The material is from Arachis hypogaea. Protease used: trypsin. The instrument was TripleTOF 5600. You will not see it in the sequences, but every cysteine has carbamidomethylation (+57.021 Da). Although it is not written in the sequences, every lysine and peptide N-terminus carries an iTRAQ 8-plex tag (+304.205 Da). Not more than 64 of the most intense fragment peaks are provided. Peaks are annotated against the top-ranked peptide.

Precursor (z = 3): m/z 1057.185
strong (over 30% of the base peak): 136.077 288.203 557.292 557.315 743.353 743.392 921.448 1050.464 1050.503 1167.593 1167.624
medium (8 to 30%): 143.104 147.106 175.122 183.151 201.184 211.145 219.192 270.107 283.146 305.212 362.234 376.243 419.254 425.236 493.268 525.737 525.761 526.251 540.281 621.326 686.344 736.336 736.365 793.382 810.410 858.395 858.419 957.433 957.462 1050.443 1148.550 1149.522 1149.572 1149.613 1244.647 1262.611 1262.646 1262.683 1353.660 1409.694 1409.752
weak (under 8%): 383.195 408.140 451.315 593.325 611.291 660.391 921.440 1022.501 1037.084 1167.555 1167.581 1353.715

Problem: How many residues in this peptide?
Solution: The peptide is 26 residues long.

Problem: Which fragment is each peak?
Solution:
- 175.122: y1+
- 288.203: y2+
- 557.315: y5+
- 686.344: y6+
- 858.395: y8+
- 957.462: y9+
- 1167.593: y11+
- 1353.660: y13+
- 362.234: b1+
- 493.268: b2+
- 621.326: b3+
- 736.365: b4+
- 793.382: b5+
- 921.440: b6+
- 1050.464: b7+
- 1149.572: b8+
- 1262.646: b9+
- 1409.694: b10+
- 540.281: y5-NH3+
- 1244.647: b9-H2O+
- 183.151: internal PI-CO
- 211.145: internal PI
- 270.107: internal PGD
- 383.195: internal PGDL
- 408.140: internal YED
- 425.236: internal PIVD
- 136.077: imm Y
- 305.212: whole tag

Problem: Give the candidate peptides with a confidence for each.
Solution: GMQDGQEVLFYEDGEPIVDGEPGDLR (firm, 99%)

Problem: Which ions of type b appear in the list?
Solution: b1, b2, b3, b4, b5, b6, b7, b8, b9 and b10.

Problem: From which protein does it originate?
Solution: DnaJ protein ERDJ3B (DS421_19g642710, A0A6B9V5S8), residues 223 to 248; the same sequence is also encoded elsewhere (other genes: 1).